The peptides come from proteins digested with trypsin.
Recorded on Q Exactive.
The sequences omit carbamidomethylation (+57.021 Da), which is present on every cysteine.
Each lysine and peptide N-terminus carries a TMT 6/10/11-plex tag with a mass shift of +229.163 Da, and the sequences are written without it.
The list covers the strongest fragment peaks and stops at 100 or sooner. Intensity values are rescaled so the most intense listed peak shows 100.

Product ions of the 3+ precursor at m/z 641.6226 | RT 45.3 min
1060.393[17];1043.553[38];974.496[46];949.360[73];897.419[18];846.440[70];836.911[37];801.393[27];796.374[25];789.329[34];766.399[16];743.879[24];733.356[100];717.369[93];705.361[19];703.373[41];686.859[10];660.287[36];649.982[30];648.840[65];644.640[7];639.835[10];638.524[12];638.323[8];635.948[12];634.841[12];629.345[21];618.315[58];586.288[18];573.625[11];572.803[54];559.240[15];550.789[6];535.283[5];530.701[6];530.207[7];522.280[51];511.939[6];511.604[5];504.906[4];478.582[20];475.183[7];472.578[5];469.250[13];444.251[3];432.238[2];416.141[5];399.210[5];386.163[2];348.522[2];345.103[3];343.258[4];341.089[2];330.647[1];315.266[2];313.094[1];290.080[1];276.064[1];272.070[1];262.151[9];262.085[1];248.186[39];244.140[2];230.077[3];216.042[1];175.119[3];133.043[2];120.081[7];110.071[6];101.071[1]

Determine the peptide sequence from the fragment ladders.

The precursor m/z of 641.6226 at charge 3+ translates to a neutral mass of 1921.846 Da.

Here is the y series, read from the C-terminus and starting from water plus a proton (19.018):
y1 175.119: +156.101 = R
y2 262.151: +87.032 = S
y3 399.210: +137.059 = H
y4 559.240: +160.030 = C(+57.02)
y5 660.287: +101.047 = T
y6 789.329: +129.042 = E
y7 949.360: +160.031 = C(+57.02)
Mass difference, last y ion to MH+: 973.49 = residues left unassigned

b ladder, read from the N-terminal end, beginning with a proton (1.007):
b1 343.258: +342.251 = L/I with the terminal +229.16
b2 586.288: +243.030 = Y(+79.97)
b3 733.356: +147.068 = F
b4 846.440: +113.084 = L/I
b5 974.496: +128.056 = Q

For the matched peptide, LY[Phospho]FLQCETCHSR, the calculated mass is 1921.842 Da. Caveat: nothing in these steps tells L from I.

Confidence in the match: 0.99
Fragment matches:
ion	m/z
Imm-Q	101.071
Imm-H	110.071
Imm-F	120.081
Imm-C(cam)	133.043
y1	175.119
Imm-Y(ph)	216.042
y2-H2O	244.140
y2	262.151
y5++	330.647
b1	343.258
y6-H2O++	386.163
y3	399.210
y7++	475.183
y8-H2O++	530.207
y8-NH3++	530.701
y4	559.240
b2	586.288
precursor-NH3+++	635.948
y5	660.287
a3	705.361
b3	733.356
y6	789.329
b4	846.440
y7	949.360
b5	974.496
y8-NH3	1060.393